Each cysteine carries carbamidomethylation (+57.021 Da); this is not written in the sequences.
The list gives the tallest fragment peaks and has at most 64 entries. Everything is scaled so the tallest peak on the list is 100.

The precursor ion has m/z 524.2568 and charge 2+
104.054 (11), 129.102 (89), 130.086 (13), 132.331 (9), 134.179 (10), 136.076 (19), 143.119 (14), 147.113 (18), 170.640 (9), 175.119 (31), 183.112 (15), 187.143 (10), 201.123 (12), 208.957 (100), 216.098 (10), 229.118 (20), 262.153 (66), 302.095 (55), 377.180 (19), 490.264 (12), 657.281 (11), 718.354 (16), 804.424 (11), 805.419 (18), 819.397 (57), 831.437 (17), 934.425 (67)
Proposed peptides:
* IDTNNLDSR 99%
Mods: none | Precursor mass error: -0.2 ppm | Matched intensity: 42% | Bond coverage: 7 of 8 | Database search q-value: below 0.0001 | Observed mass: 1046.499 Da
Peaks accounted for: 175.119 is y1, 262.153 is y2, 377.180 is y3, 490.264 is y4, 718.354 is y6, 819.397 is y7, 934.425 is y8, 229.118 is b2, 201.123 is a2, 216.098 is internal TN

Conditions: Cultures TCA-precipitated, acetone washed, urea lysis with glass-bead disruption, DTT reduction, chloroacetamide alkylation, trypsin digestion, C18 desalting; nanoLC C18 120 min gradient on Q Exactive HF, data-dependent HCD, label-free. Recorded for this sample: organism: Liquorilactobacillus hordei; strain: TMW 1.1822; material: whole culture cells; treatment: none (single culture); time: 10 hour; medium: water kefir medium. Peptides were generated by digestion with trypsin. How were the spectra acquired? On Q Exactive HF, using HCD.